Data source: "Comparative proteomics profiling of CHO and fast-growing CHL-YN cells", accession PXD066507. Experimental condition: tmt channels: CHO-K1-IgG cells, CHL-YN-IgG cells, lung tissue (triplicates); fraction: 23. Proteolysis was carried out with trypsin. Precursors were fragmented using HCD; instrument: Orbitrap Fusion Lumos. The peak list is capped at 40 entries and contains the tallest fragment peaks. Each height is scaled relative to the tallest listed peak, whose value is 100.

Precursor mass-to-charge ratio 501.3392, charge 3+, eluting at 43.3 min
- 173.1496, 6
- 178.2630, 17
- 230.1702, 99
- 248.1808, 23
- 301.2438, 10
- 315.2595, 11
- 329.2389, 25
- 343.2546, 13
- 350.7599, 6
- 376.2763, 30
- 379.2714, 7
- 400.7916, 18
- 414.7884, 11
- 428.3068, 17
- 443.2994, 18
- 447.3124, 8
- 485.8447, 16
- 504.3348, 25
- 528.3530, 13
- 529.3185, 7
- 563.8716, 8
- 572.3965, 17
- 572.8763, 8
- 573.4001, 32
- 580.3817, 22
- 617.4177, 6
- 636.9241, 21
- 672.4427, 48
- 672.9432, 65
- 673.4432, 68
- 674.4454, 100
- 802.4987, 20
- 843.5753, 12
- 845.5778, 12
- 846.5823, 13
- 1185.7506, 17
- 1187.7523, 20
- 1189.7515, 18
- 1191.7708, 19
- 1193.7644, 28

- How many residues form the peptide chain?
  Residue count: 9.

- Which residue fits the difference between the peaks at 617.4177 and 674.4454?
  The separation is 57.0277, consistent with glycine (G) at residue mass 57.0215.

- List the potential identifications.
  * (+229.16)-LK(+229.16)GAGLGAK(+229.16) (confidence 99%)

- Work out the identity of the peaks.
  {"230.1702": "tag ion", "315.2595": "a1", "343.2546": "b1", "350.7599": "b2^2", "376.2763": "y1", "379.2714": "b3^2", "414.7884": "b4^2", "443.2994": "b5^2", "447.3124": "y2", "504.3348": "y3", "528.3530": "b7^2", "563.8716": "b8^2", "580.3817": "y8^2", "617.4177": "y4", "674.4454": "y5", "802.4987": "y7"}